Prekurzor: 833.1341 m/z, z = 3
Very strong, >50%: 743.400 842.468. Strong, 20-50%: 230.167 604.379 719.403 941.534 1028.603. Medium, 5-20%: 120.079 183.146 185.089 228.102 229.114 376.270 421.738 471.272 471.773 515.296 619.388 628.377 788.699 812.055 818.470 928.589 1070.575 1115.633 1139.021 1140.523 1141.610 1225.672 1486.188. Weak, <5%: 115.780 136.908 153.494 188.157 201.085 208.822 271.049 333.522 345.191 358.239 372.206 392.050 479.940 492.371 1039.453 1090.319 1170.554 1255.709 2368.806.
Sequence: [+229.1629]-DGLLDVVEALQSPLVDK[+100.0160]K[+229.1629], 90%
Precursor error: -11.5 ppm | Intensity explained: 71% | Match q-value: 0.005 | Taxon: Mus musculus
Interpreted peaks:
- SP internal, 185.09
- EA internal, 201.09
- LD internal, 229.11
- tag ion, 230.17
- b1, 345.19
- y1, 376.27
- b3, 515.30
- y2, 604.38
- b4, 628.38
- y3, 719.40
- b5, 743.40
- y4, 818.47
- b6, 842.47
- b7, 941.53
- y6, 1028.60
- b8, 1070.58
- y7, 1115.63
- b9, 1141.61
- y8-H2O, 1225.67

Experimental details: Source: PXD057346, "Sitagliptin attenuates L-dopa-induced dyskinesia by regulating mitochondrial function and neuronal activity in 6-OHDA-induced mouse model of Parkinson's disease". The material is from Mus musculus. Conditions of this sample: run type: fraction series; material: striatum; mixed conditions: vehicle + L-dopa and sitagliptin + L-dopa; fraction: fraction 03. The proteins were cleaved with trypsin. The measurements used Orbitrap Exploris 240 as the mass spectrometer and HCD for fragmentation.